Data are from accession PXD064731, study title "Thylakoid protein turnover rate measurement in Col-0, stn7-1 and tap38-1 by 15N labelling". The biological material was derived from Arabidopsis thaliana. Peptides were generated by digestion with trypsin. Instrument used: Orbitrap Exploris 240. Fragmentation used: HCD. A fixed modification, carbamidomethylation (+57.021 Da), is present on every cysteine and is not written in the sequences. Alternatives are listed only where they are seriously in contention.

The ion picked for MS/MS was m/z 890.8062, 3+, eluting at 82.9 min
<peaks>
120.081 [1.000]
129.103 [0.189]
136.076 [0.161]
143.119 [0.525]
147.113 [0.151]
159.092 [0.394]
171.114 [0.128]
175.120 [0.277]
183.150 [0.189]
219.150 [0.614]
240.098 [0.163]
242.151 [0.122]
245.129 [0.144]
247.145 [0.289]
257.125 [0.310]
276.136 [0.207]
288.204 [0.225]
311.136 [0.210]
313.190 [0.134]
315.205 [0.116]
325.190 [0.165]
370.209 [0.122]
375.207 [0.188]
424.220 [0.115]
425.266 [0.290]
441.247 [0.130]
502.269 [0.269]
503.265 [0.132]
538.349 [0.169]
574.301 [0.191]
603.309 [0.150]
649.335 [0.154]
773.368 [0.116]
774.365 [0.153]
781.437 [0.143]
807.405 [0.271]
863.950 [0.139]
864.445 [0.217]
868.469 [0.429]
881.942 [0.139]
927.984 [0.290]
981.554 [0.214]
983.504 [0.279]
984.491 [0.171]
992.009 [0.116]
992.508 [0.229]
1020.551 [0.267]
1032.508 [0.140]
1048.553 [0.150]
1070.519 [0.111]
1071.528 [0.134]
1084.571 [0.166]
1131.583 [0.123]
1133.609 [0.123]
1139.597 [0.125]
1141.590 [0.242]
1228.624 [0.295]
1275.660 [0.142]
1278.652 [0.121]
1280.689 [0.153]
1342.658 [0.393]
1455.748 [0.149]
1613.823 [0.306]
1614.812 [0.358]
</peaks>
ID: VFQQALQGAIGTLNSCLSNELHLR as its M+1 isotope, 90%
Molecular formula: C115H189N35O36S | Matched intensity: 66% | Cleavages seen: 19 of 23 | Source protein: ATP synthase subunit b, chloroplastic (atpF, P56759) | Protein positions: 144-167 | Taxon: Arabidopsis thaliana
Explained peaks: 120.081 (immonium F), 143.119 (internal IG-28), 171.114 (internal IG), 175.120 (y1), 219.150 (a2), 242.151 (internal LQ), 247.145 (b2), 257.125 (internal QQ), 276.136 (internal FQ), 288.204 (y2), 313.190 (internal QAL), 325.190 (y5-18^2+), 370.209 (internal ALQG), 375.207 (b3), 425.266 (y3), 441.247 (internal QQAL), 503.265 (b4), 538.349 (y4), 574.301 (b5), 781.437 (y6), 807.405 (y14^2+), 863.950 (y15^2+), 864.445 (y15^2+ iso1), 868.469 (y7), 927.984 (y17^2+), 981.554 (y8), 983.504 (y18-17^2+), 992.009 (y18^2+), 992.508 (y18^2+ iso1), 1048.553 (y19^2+), 1139.597 (y21-17^2+), 1141.590 (y9), 1228.624 (y10), 1342.658 (y11), 1455.748 (y12), 1613.823 (y14)